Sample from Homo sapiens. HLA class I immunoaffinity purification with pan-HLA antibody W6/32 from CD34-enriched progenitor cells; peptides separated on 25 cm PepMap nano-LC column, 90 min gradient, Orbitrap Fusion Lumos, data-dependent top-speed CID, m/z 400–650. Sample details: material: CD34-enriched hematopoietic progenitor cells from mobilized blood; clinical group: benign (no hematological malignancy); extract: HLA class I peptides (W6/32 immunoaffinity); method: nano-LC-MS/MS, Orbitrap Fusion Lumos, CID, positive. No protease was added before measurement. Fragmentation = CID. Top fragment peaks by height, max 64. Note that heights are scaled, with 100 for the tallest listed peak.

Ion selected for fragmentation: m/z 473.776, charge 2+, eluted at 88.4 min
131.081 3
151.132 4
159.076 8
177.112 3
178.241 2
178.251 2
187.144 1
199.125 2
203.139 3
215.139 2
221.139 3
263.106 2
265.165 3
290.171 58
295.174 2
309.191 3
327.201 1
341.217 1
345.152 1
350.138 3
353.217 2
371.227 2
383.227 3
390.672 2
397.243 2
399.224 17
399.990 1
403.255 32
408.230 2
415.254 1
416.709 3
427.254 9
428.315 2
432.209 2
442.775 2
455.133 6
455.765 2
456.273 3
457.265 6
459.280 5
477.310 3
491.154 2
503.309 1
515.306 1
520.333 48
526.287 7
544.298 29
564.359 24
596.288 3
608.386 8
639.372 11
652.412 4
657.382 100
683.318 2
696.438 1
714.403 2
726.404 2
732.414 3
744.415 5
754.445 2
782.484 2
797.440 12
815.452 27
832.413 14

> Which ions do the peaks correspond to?
203.139 = y_2, 290.171 = y_3, 403.255 = y_4, 732.414 = y_7, 215.139 = b_2, 544.298 = b_5, 657.382 = b_6, 744.415 = b_7, 815.452 = b_8, 714.403 = y_7-H2O, 526.287 = b_5-H2O, 639.372 = b_6-H2O, 726.404 = b_7-H2O, 797.440 = b_8-H2O, 187.144 = a_2, 131.081 = int. SA-CO, 159.076 = int. SA

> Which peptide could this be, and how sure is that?
1) TITDIISAL: 0.99

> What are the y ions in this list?
y2, y3, y4 and y7.